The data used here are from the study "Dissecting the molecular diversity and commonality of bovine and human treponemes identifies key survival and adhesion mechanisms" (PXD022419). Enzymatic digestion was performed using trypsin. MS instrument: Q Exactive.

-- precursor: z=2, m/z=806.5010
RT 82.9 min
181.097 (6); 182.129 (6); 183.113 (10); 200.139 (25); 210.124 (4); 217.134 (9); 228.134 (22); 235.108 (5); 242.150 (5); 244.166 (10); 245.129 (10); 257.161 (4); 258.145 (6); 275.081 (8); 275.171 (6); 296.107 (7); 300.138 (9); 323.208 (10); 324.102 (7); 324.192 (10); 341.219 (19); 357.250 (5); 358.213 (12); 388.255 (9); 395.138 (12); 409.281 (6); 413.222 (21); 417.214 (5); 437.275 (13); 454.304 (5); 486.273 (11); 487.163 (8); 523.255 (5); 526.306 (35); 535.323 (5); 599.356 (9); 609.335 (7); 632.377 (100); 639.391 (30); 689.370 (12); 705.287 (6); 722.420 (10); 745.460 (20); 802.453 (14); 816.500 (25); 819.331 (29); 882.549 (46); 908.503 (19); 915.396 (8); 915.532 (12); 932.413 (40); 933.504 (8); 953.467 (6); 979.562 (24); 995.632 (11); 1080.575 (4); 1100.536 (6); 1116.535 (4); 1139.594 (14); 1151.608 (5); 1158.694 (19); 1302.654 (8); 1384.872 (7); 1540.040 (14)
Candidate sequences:
#1 QVLLYIPAMIILPK	0.99
Formula: C79H134N16O17S
Theoretical neutral mass: 1610.9834 Da
Share of listed intensity explained: 36%
Protein match: Multidrug export protein MepA (FUT82_00360, A0A0B7GY27)
Observed mass: 1610.987 Da
Order not fixed by the main ion series: Q1-V2, P7-I11, P13-K14
Peak assignments: 882.549 (y8) | 526.306 (internal PAMII) | 639.391 (internal PAMIIL) | 200.139 (a2) | 228.134 (b2) | 413.222 (internal IPAM) | 341.219 (b3) | 1158.694 (y10) | 437.275 (b4-NH3) | 995.632 (y9) | 324.192 (b3-NH3) | 244.166 (y2) | 323.208 (b3-H2O) | 300.138 (internal PAM) | 599.356 (b5-H2O) | 1384.872 (y12) | 357.250 (y3) | 454.304 (b4) | 210.124 (b2-H2O)
Probable co-eluting peptide: NC[Carbamidomethyl]TESLNILAYC[Carbamidomethyl]YALPFLQK, charge 3, m/z 806.73; its peaks: 275.081 (b2) | 275.171 (y2) | 388.255 (y3) | 535.323 (y4) | 632.377 (y5) | 705.287 (b6) | 745.460 (y6) | 816.500 (y7) | 819.331 (b7) | 932.413 (b8) | 979.562 (y8) | 1116.535 (b10) | 1139.594 (y9) | 1302.654 (y10)